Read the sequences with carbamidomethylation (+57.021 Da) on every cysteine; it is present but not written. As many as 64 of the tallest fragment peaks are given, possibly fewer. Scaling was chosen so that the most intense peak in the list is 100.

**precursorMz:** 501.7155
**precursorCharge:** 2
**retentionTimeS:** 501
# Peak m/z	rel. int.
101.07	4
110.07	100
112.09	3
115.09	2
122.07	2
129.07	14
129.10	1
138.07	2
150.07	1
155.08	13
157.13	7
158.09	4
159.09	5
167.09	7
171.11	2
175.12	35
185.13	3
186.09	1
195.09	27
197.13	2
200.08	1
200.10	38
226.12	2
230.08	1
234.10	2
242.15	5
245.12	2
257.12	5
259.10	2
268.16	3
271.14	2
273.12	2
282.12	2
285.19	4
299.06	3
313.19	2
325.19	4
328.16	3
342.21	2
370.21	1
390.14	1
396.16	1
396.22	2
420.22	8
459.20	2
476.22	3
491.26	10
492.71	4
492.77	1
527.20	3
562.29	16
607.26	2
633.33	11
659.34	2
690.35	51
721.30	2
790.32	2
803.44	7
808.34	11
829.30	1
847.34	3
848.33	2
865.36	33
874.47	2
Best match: HGSNMWDR
Match probability: 99%
Precursor mass error: +2.7 ppm; Organism: Chlamydomonas reinhardtii; Neutral mass: 1001.416 Da
Explained peaks: Imm-H at 110.07; Imm-R-NH3 at 112.09; y1-NH3+ at 158.09; Imm-W at 159.09; a2+ at 167.09; y1+ at 175.12; b2+ at 195.09; int(GSN) at 259.10; y2-NH3+ at 273.12; b3+ at 282.12; int(GSNM) at 390.14; b4+ at 396.16; y3-NH3+ at 459.20; y3+ at 476.22; precursor-H2O++ at 492.71; b5+ at 527.20; y4+ at 607.26; y5+ at 721.30; y6-H2O+ at 790.32; y6+ at 808.34; y7-H2O+ at 847.34; y7-NH3+ at 848.33; y7+ at 865.36

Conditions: Sampled organism(s): Chlamydomonas reinhardtii. Sample details: strain: 21gr (CC-1690, mt+); genotype: wild type; material: cilia. Digestion protease: trypsin. Instrument used: Q Exactive HF. Fragmentation used: HCD.